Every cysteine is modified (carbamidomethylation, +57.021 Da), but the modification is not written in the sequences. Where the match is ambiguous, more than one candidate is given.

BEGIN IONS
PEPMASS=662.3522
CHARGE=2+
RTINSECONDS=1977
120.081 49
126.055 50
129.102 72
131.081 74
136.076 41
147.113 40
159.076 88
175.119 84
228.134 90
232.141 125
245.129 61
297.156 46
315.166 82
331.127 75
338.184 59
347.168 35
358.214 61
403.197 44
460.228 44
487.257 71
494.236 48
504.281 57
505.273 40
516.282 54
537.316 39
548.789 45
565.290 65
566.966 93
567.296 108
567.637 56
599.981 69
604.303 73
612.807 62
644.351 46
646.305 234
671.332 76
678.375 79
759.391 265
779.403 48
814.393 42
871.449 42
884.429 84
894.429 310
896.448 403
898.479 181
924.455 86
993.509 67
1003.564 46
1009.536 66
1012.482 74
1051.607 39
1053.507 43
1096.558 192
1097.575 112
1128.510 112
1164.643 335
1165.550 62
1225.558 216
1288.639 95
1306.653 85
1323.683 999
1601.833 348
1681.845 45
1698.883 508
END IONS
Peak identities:
175.12 → y1
232.14 → y2
460.23 → y4
646.31 → y5
759.39 → y6
896.45 → y7
1009.54 → y8
505.27 → y8^2+
1096.56 → y9
548.79 → y9^2+
612.81 → y10^2+
228.13 → b2
315.17 → b3
604.30 → y10-NH3^2+
297.16 → b3-H2O
1323.68 → p
338.18 → internal SLH
Likeliest peptide: VQSLHLWNNGR (almost certain)
PTMs: none; Calculated monoisotopic mass: 1322.6844 Da; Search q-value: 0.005; Source protein: Exostosin-1 (EXT1, Q16394); Position in protein: 178-188; Taxon: Homo sapiens; Order not fixed by the main ion series: none

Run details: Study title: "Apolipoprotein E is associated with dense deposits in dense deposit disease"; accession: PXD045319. The sample under study is from Homo sapiens. FFPE kidney sections; glomeruli laser-microdissected, heat-extracted in Tris/zwittergent, reduced (TCEP), alkylated, trypsin/LysC digested; nanoLC C18 80-min gradient, DDA on Orbitrap Exploris 480 or Q Exactive HF. The sample: material: laser-microdissected glomeruli (FFPE kidney biopsy). For digestion, trypsin was used.